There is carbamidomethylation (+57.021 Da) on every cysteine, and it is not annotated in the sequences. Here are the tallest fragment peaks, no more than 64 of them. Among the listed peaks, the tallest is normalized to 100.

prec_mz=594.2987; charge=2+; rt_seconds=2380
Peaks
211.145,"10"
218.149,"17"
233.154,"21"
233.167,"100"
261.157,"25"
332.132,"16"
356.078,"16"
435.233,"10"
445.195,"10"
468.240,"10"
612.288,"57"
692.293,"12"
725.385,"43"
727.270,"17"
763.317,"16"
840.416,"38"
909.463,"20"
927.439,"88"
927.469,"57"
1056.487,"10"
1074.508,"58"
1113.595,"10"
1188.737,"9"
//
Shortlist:
1. LFSDLGSSYAK 99%
PTMs: none | Chemical formula: C54H82N12O18 | Theoretical neutral mass: 1186.5870 Da | Error: -3.5 ppm | Share of listed intensity explained: 67% | Bond coverage: 7 of 10 | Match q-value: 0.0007 | Precursor neutral mass: 1186.583 Da
What each peak is: {"y2": 218.149, "y4": 468.240, "y6": 612.288, "y7": 725.385, "y8": 840.416, "y9": 927.439, "y10": 1074.508, "b2": 261.157, "y10-H2O": 1056.487, "a2": 233.167}

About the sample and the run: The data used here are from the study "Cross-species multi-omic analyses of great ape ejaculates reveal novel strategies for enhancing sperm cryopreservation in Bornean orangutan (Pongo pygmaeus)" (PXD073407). The study's record names Pan troglodytes and Pongo pygmaeus. Conditions of this sample: material: seminal plasma. Protein cleavage by trypsin. These spectra were measured on Orbitrap Fusion.